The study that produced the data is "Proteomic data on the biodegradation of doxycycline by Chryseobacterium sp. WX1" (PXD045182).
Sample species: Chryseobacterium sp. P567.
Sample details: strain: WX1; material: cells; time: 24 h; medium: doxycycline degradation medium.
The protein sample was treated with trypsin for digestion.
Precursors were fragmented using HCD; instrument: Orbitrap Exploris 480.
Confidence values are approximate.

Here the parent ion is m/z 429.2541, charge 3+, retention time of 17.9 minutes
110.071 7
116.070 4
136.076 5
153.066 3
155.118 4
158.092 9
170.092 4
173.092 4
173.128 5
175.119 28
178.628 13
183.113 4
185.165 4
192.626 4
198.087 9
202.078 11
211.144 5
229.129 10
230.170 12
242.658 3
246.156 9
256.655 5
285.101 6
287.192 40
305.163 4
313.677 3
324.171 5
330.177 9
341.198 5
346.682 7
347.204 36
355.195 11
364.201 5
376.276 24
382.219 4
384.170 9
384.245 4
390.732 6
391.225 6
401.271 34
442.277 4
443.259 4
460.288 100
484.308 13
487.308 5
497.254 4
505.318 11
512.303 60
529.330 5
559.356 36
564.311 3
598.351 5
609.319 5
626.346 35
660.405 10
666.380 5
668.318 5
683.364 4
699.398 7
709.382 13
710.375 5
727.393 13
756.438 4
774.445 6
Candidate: [+229.1629]-GPQNTVITAR 0.99
Mods: a TMT 6/10/11-plex tag on the N-terminus
Formula: C52[13C]4H97N16[15N]O17
Theoretical neutral mass: 1284.7353 Da
Intensity explained: 64%
Bonds covered: 9 of 9
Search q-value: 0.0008
Matched peaks:
y1-NH3	158.092
internal-TA	173.092
y1	175.119
y2-NH3	229.129
tag ion	230.170
y2	246.156
b1	287.192
y3-NH3	330.177
y3	347.204
b2	384.245
y4-H2O	442.277
y4-NH3	443.259
y4	460.288
a3	484.308
b3	512.303
y5	559.356
a4	598.351
b4-NH3	609.319
b4	626.346
y6	660.405
a5	699.398
b5-H2O	709.382
b5	727.393
y7-H2O	756.438
y7	774.445